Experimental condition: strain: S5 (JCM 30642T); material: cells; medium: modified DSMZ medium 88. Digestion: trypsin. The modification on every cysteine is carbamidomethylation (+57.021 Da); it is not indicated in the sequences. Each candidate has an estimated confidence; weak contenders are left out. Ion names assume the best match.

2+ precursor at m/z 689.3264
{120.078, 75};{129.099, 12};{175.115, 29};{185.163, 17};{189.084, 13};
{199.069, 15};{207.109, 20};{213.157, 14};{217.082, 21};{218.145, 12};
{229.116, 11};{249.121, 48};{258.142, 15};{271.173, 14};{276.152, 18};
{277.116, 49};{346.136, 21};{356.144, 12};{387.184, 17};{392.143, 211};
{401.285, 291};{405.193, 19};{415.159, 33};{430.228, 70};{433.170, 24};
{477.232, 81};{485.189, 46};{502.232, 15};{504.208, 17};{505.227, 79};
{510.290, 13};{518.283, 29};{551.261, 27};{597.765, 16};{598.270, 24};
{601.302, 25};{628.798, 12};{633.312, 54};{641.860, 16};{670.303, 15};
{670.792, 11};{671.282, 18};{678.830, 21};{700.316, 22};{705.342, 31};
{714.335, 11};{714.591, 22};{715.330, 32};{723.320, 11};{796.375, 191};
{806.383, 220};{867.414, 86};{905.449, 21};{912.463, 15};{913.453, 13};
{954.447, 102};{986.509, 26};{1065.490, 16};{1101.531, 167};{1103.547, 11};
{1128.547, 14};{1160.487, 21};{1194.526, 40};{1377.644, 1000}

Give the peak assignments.
a2 = 249.12, y2-18 = 258.14, y2 = 276.15, b2 = 277.12, b3 = 392.14, a4 = 477.23, b4 = 505.23, y4 = 518.28, y9^2 = 551.26, y8 = 986.51, y9 = 1101.53, precursor = 1377.64

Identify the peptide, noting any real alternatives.
FEDIPEEEIEK
Assignment confidence: confident, 98%

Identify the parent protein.
Succinate dehydrogenase/fumarate reductase subunit A (CPM_0458, A0A1R4A5U9), residues 414 to 424 (not unique: other genes encoding it, 1).

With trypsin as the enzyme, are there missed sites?
No.